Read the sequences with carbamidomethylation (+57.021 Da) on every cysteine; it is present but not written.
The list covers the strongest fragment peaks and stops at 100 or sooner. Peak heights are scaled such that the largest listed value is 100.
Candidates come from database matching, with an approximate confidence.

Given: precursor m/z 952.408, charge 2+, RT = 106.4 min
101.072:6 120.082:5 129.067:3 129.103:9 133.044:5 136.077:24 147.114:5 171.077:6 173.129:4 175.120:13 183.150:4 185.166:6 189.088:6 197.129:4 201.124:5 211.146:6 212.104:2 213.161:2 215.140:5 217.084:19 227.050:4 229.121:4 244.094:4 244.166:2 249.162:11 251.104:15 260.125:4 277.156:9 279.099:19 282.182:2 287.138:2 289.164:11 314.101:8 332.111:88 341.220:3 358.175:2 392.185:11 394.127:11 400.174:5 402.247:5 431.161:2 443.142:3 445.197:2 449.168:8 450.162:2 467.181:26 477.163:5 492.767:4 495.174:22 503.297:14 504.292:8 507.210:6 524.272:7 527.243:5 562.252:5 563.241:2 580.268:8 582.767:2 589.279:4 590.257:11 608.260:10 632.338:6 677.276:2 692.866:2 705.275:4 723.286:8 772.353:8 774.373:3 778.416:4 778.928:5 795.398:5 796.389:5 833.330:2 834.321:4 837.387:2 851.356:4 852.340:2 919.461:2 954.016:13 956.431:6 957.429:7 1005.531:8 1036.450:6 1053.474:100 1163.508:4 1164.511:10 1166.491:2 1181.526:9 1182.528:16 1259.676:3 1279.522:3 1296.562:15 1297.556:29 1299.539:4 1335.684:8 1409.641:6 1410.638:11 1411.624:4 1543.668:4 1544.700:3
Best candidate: TDDYLDQPCYETIN[Deamidated]R 0.95
Explained intensity: 64% | Cleavages seen: 9 of 14 | Protein match: Rab GDP dissociation inhibitor beta (GDI2, P50395) | Position in protein: 194-208 | Protein's organism: Homo sapiens | Precursor neutral mass: 1902.801 Da | Stretches of unproven order: T1-D2, Y10-N14
Matched peaks: y8 at 1053.474 | b3 at 332.111 | a4 at 467.181 | immonium Y at 136.077 | b4 at 495.174 | internal DY at 279.099 | b2 at 217.084 | internal DY-CO at 251.104 | y10 at 1296.562 | y1 at 175.120 | internal YL-CO at 249.162 | internal DYL at 392.185 | b5-H2O at 590.257 | internal DDY at 394.127 | y9-NH3 at 1164.511 | b5 at 608.260 | y9 at 1181.526 | internal YL at 277.156 | b6 at 723.286 | a5 at 580.268 | b3-H2O at 314.101 | immonium Q at 101.072 | y7 at 956.431 | internal DDYL at 507.210 | y11 at 1409.641 | a2 at 189.088 | y8-NH3 at 1036.450 | internal TI at 215.140 | y6 at 796.389 | internal LD-CO at 201.124 | b4-H2O at 477.163 | immonium C(cam) at 133.044 | y8^2 at 527.243 | internal LD at 229.121 | b7-NH3 at 834.321 | b6-H2O at 705.275 | b7 at 851.356 | internal TI-H2O at 197.129 | internal DQ at 244.094 | y10-NH3 at 1279.522 | b7-H2O at 833.330

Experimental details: Taxonomy: Homo sapiens. Sample conditions: method: Q Exactive, LC-MS/MS. The protein sample was treated with trypsin for digestion. Fragmentation: HCD.